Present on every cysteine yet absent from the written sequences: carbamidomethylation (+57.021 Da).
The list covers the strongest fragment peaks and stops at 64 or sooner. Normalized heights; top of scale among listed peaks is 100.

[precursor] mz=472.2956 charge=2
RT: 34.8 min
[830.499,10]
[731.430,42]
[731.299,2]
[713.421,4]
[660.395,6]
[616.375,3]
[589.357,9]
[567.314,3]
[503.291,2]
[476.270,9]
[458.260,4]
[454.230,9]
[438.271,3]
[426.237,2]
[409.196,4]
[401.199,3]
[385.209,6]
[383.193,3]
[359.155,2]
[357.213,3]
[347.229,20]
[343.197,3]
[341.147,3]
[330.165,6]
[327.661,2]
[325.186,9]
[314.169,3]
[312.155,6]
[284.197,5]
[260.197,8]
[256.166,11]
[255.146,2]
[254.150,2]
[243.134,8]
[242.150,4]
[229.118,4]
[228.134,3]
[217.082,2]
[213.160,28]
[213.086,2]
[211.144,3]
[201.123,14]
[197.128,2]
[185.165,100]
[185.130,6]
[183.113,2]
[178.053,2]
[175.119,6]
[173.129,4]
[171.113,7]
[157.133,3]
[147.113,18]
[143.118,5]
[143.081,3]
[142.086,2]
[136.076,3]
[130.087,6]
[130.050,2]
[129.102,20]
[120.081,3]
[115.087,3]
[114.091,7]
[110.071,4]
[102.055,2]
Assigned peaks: none
Leading candidate: unknown
Precursor neutral mass: 942.577 Da

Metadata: The proteins had been digested by trypsin. Fragmentation: HCD; instrument: Q Exactive Plus.